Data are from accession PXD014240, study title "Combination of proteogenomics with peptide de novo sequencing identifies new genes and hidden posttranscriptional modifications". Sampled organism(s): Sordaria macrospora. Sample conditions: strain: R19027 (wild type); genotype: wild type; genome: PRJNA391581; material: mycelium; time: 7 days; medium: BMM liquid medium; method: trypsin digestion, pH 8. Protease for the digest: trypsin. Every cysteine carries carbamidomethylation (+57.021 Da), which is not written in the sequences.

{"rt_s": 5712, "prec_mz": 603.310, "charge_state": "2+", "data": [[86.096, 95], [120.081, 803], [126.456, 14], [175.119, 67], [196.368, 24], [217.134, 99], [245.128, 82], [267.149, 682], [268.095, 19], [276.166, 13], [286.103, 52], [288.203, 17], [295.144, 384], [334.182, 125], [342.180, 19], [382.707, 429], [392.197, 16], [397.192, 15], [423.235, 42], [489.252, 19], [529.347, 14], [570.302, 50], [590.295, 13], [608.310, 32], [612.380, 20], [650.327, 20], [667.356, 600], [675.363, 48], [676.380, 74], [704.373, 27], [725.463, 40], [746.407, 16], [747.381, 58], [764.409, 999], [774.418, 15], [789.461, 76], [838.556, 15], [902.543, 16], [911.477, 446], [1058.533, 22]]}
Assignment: FFFPPFFTR
Match probability: 99%
Chemical formula: C65H80N12O11; Calculated mass: 1204.6070 Da; Intensity explained: 88%; Backbone bonds with an ion: 7 of 8; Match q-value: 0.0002; Protein: ESCRT-II complex subunit VPS25 (SMACR_06323, A0A8S9A217); Residues: 47-55; Residues the ladder does not order: none
Explained peaks: immonium F = 120.081 | y1 = 175.119 | internal FP-CO = 217.134 | internal FP = 245.128 | a2 = 267.149 | y2 = 276.166 | b2 = 295.144 | y5++ = 334.182 | internal FPP = 342.180 | y6++ = 382.707 | internal FFP = 392.197 | y3 = 423.235 | internal FFPP = 489.252 | y4 = 570.302 | internal PPFFT = 590.295 | y5-NH3 = 650.327 | y5 = 667.356 | y6-NH3 = 747.381 | y6 = 764.409 | y7 = 911.477